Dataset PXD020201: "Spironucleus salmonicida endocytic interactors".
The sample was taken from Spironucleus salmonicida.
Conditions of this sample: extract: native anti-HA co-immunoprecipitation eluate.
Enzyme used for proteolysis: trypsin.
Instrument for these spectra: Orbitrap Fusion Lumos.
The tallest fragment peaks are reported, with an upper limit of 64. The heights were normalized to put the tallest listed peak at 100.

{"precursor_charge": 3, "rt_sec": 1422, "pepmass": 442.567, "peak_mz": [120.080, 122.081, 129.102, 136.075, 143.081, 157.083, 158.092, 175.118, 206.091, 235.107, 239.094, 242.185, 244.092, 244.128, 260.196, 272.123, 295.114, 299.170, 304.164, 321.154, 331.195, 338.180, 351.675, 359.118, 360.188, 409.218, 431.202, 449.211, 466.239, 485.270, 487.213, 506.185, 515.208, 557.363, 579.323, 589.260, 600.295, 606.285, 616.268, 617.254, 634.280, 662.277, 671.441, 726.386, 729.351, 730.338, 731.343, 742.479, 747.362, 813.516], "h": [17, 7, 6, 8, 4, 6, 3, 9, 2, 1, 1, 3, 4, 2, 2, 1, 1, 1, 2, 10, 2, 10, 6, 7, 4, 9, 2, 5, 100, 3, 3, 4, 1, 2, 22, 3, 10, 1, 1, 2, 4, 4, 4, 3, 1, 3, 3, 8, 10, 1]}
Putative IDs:
1. IKDQDFLGAYR, probability 0.99
Modified residues: none | Chemical formula: C60H92N16O18 | Theoretical neutral mass: 1324.6776 Da | Intensity explained: 74% | Bond coverage: 8 of 10 | Source protein: Sulfide dehydrogenase (SS50377_19044, V6LCE2) | Position in protein: 396-406 | Species: Spironucleus salmonicida
Peak annotations:
F immonium: 120.080
Y immonium: 136.075
y1-NH3+: 158.092
y1+: 175.118
int. AY: 235.107
b2+: 242.185
int. DQ: 244.092
int. KD: 244.128
y2-NH3+: 321.154
y2+: 338.180
int. DQD: 359.118
y3+: 409.218
y4-NH3+: 449.211
y4+: 466.239
b4+: 485.270
int. KDQD: 487.213
int. DQDF: 506.185
y5+: 579.323
b5+: 600.295
y6+: 726.386
b6-H2O+: 729.351
b6-NH3+: 730.338
b6+: 747.362